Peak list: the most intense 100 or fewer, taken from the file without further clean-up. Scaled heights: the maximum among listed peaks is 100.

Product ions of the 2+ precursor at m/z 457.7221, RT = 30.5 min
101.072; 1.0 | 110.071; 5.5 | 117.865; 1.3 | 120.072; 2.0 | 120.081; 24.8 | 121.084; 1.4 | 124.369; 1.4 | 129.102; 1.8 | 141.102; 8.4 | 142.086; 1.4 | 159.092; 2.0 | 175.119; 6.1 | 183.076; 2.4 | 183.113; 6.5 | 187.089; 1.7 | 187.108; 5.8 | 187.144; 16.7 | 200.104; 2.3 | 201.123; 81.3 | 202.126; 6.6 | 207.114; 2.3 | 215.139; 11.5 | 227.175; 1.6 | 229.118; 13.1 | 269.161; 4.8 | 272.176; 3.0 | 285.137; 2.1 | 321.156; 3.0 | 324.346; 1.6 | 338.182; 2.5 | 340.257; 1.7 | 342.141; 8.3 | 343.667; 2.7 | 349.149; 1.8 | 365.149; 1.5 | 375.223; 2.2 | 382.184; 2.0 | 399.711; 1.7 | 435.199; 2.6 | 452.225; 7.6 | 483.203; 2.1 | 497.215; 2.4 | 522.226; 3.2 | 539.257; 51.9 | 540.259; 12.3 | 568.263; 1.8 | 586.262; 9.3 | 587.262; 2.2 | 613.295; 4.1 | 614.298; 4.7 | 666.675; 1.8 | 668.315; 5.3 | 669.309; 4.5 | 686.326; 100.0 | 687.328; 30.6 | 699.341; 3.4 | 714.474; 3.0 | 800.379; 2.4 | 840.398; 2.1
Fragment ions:
y1 +R	175.12
y2 +Y	338.18
y3 +N	452.23
y4 +S	539.26
y5 +F	686.33
y5++	343.67
b2 +DL	229.12
y2-NH3	321.16
y3-NH3	435.20
y4-NH3	522.23
y5-H2O	668.32
a2	201.12
int(FSN)	349.15
int(SNY)	365.15
imm. F	120.08
imm. F 13C	121.08
a2 13C	202.13
y4 13C	540.26
y5 13C	687.33
Top candidate: DLFSNYR, 0.99
Mods: none | Chemical formula: C41H59N11O13 | Theoretical neutral mass: 913.4294 Da | Explained intensity: 71% | Protein match: AAA ATPase forming ring-shaped complexes (mpa, A0A0D8FXC0) | Position in protein: 251-257 | Order not fixed by the main ion series: D1-L2

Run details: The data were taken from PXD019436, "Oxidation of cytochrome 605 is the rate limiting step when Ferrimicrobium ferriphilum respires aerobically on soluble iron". Material from Ferrimicrobium acidiphilum DSM 19497 was analysed. Sample details: strain: DSM 19497; material: cells. Digest: trypsin. MS/MS on Orbitrap Fusion, fragmentation by HCD.